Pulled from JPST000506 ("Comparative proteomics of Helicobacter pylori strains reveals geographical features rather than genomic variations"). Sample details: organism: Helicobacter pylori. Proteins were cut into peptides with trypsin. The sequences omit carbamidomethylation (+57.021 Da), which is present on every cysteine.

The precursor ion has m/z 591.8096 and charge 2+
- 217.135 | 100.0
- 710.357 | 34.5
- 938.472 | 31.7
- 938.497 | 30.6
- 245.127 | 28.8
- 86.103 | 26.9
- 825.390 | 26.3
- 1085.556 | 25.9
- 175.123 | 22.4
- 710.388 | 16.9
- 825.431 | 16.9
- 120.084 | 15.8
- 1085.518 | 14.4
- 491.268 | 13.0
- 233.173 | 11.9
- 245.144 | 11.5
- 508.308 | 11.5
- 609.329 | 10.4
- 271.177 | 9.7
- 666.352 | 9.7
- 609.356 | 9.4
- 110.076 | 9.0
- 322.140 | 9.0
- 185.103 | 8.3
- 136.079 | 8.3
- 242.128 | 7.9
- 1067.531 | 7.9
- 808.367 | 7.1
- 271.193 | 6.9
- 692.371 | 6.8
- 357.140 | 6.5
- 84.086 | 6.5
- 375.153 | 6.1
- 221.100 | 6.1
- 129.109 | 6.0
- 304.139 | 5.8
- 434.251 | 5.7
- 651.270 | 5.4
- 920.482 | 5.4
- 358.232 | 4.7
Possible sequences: {"PFLDTTGYIR": 0.99}
PTMs: none
Elemental formula: C55H83N13O16
Calculated monoisotopic mass: 1181.6081 Da
Precursor error: -2.9 ppm
Intensity explained: 56%
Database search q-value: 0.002
Neutral mass: 1181.605 Da
Residues whose order the peaks leave open: T6-I9
Marked peaks: 136.079 [immonium Y] | 175.123 [y(1)] | 217.135 [a(2)] | 245.127 [b(2)] | 271.177 [y(2)-NH3] | 322.140 [int. TGY] | 375.153 [int. DTTG] | 434.251 [y(3)-NH3] | 491.268 [y(4)-NH3] | 609.329 [y(5)] | 692.371 [y(6)-H2O] | 710.388 [y(6)] | 808.367 [y(7)-NH3] | 825.390 [y(7)] | 920.482 [y(8)-H2O] | 938.497 [y(8)] | 1067.531 [y(9)-H2O] | 1085.556 [y(9)]